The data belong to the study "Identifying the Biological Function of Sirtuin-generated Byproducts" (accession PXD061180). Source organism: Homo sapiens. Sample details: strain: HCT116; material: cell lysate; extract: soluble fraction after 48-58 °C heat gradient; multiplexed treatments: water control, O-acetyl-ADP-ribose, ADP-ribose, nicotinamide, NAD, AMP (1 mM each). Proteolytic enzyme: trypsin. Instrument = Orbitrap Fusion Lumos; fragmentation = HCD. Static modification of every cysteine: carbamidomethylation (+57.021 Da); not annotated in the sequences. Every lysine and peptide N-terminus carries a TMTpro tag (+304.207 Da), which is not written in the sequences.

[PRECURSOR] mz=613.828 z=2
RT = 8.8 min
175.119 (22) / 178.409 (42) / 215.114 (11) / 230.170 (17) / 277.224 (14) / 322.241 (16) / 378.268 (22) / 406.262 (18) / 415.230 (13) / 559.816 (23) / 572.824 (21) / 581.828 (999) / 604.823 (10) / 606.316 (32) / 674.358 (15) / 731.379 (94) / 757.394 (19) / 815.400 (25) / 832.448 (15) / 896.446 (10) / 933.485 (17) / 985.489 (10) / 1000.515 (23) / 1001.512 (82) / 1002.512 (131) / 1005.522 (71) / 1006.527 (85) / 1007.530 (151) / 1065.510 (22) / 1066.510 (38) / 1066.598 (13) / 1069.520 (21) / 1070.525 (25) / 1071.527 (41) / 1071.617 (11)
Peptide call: TM(+15.99)GNATVGR
Confidence in the match: likely, 80%
Next best: n/a
Explained peaks: y1 = 175.119; y7 = 674.358; b1 = 406.262; b6 = 896.446; y2-17 = 215.114; y4-17 = 415.230; y8-64 = 757.394; b6-64 = 832.448; a1 = 378.268; precursor-64(2+) = 581.828; precursor-18(2+) = 604.823